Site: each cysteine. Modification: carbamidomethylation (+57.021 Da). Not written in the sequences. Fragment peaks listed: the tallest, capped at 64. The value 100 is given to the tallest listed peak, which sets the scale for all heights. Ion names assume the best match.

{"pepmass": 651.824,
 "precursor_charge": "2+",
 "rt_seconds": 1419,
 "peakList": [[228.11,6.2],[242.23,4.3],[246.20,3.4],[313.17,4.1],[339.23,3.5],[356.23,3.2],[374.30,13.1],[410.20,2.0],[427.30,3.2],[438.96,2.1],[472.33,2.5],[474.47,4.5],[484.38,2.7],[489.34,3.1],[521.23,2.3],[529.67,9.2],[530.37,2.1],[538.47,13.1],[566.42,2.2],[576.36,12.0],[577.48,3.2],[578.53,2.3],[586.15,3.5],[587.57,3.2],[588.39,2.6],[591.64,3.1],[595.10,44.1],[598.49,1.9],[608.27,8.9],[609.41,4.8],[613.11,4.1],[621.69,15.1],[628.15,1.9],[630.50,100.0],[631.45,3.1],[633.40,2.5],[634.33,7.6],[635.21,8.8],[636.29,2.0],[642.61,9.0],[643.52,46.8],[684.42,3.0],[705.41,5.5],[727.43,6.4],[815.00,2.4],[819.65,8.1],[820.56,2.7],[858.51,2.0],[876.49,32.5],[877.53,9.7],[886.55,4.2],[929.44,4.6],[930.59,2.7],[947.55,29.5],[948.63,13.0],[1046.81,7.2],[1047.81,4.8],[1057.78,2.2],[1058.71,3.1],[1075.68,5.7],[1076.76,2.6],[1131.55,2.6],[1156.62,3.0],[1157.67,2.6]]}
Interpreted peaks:
374.30 y3
489.34 y4
576.36 y5
705.41 y6
819.65 y7
876.49 y8
947.55 y9
1075.68 y10
538.47 y10^2
595.10 y11^2
228.11 b2
356.23 b3
427.30 b4
484.38 b5
598.49 b6
727.43 b7
929.44 b9
1156.62 b11
472.33 y4-17
858.51 y8-18
339.23 b3-17
642.61 precursor-18^2
577.48 y5 isotope
820.56 y7 isotope
877.53 y8 isotope
930.59 b9 isotope
948.63 y9 isotope
1076.76 y10 isotope
1157.67 b11 isotope
Likeliest peptide: [+43.0058]-ALQAGNESDARK
Match confidence: strong
Mods: carbamylation on the N-terminus
Formula: C51H87N19O21
Calculated mass: 1301.6324 Da
Bonds covered: 10 of 11
Protein's organism: Bacillus subtilis
Observed mass: 1301.633 Da

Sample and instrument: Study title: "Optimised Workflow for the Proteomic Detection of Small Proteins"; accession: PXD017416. Sample: Bacillus subtilis subsp. subtilis str. 168. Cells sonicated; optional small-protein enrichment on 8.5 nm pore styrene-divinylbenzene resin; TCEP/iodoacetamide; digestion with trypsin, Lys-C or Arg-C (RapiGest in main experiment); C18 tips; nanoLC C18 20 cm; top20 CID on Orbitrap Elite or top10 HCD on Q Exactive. Sample details: strain: 168 trp+; material: cells; extract: Lys-C digest; method: LTQ Orbitrap Elite, CID. The proteins had been digested by trypsin. Precursors were fragmented using CID. Fragment masses are of low resolution, good to about 0.5 m/z.